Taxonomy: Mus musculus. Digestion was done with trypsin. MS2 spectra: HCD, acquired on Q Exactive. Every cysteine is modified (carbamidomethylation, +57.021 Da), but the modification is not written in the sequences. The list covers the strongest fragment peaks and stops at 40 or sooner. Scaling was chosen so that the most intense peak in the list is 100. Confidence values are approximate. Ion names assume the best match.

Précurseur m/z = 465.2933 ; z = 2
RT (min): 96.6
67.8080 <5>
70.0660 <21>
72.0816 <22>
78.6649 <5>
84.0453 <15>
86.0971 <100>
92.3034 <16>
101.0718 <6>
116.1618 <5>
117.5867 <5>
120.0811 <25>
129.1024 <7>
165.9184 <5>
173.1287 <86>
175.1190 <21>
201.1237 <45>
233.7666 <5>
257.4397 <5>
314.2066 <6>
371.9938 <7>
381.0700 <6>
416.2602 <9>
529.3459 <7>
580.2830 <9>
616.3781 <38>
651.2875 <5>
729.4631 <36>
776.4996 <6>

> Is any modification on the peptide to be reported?
No, nothing to report.

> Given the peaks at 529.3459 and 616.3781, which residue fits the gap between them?
The two peaks differ by 87.0322; this matches serine (S), residue mass 87.0320.

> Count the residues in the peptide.
Number of residues: 8.

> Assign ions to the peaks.
86.0971 [imm(L/I)]; 173.1287 [a2+]; 201.1237 [b2+]; 616.3781 [y5+]; 729.4631 [y6+]; 175.1190 [y1+]; 84.0453 [imm(Q-NH3)]; 416.2602 [y3+]; 529.3459 [y4+]; 101.0718 [imm(Q)]; 314.2066 [b3+]

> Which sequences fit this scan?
{"SLLSILQR": 0.98}

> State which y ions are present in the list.
y1, y3, y4, y5 and y6.

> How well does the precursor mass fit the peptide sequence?
From the calculated m/z, 465.2926, an error of +1.6 ppm follows.